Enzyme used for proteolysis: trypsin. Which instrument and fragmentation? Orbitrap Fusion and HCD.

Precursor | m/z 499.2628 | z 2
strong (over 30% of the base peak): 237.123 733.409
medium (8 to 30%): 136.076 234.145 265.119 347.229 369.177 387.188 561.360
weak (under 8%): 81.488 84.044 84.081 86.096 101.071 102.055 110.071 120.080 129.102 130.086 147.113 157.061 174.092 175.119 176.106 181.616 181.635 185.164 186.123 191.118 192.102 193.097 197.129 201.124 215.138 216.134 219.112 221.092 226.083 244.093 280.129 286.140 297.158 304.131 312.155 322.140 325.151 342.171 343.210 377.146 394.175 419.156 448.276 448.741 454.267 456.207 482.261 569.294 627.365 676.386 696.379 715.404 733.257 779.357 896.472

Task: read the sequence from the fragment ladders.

With m/z 499.2628 and charge 2+, the precursor has a neutral mass of 996.511 Da.

y ions in order from the C-terminus, measured from water plus a proton (19.018):
y1 147.113: +128.095 = K
y2 234.145: +87.032 = S
y3 347.229: +113.084 = L/I
y4 448.276: +101.047 = T
y5 561.360: +113.084 = L/I
y6 676.386: +115.026 = D
y7 733.409: +57.023 = G
y8 896.472: +163.063 = Y
From the final y ion to the whole peptide (MH+): 101.05 = T

b-ion ladder, read starting at the N-terminus, from a single proton (1.007):
b2 265.119: +264.112 = a gap consistent with T + Y
b3 322.140: +57.021 = G

Peptide match TYGDLTISK; calc. mass 996.513 Da. Note that the steps do not separate L from I.

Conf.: high
Fragment annotation:
* 237.123 = a2
* 733.409 = y7
* 136.076 = immonium Y
* 234.145 = y2
* 387.188 = internal GDLT
* 561.360 = y5
* 265.119 = b2
* 347.229 = y3
* 896.472 = y8
* 86.096 = immonium L/I
* 676.386 = y6
* 448.276 = y4
* 193.097 = internal YG-CO
* 147.113 = y1
* 129.102 = y1-H2O
* 286.140 = internal GDL
* 84.081 = immonium K-NH3
* 130.086 = y1-NH3
* 216.134 = y2-H2O
* 197.129 = internal LT-H2O
* 201.124 = internal IS
* 221.092 = internal YG
* 448.741 = y8++
* 715.404 = y7-H2O
* 304.131 = b3-H2O
* 322.140 = b3
* 215.138 = internal LT
* 419.156 = b4-H2O